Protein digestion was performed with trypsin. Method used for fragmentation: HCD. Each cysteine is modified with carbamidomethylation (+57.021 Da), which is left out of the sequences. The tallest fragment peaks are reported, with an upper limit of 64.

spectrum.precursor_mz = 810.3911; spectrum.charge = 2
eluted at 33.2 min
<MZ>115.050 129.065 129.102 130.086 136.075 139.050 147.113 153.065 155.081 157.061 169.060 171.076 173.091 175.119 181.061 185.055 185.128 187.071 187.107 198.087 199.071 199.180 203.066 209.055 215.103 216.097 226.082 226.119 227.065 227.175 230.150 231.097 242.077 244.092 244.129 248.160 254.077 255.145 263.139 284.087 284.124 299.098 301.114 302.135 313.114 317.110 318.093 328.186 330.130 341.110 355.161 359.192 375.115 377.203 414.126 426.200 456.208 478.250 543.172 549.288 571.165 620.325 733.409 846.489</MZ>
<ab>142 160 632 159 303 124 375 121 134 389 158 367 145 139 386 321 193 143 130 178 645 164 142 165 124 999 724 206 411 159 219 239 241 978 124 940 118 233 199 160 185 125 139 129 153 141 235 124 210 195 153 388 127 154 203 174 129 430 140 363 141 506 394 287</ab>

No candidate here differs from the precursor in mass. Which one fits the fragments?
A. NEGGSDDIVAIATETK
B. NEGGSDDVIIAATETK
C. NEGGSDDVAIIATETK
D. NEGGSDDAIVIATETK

B = NEGGSDDVIIAATETK.

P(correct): 99%
Peak annotations:
* 147.113 = y1
* 248.160 = y2
* 377.203 = y3
* 478.250 = y4
* 549.288 = y5
* 620.325 = y6
* 733.409 = y7
* 846.489 = y8
* 244.092 = b2
* 301.114 = b3
* 129.102 = y1-H2O
* 130.086 = y1-NH3
* 230.150 = y2-H2O
* 359.192 = y3-H2O
* 226.082 = b2-H2O
* 227.065 = b2-NH3
* 284.087 = b3-NH3
* 341.110 = b4-NH3
* 543.172 = b6-NH3
* 216.097 = a2
* 115.050 = internal GG
* 155.081 = internal AT-H2O
* 169.060 = internal EG-H2O
* 173.091 = internal AT
* 185.055 = internal SD-H2O
* 185.128 = internal IA
* 187.071 = internal EG
* 187.107 = internal DV-CO
* 199.180 = internal II-CO
* 203.066 = internal SD
* 215.103 = internal DV
* 226.119 = internal AAT-H2O
* 227.175 = internal II
* 231.097 = internal TE
* 244.129 = internal AAT
* 284.124 = internal ATE-H2O
* 302.135 = internal ATE
* 317.110 = internal GGSD
* 318.093 = internal SDD
* 328.186 = internal DVI
* 330.130 = internal DDV
* 375.115 = internal GSDD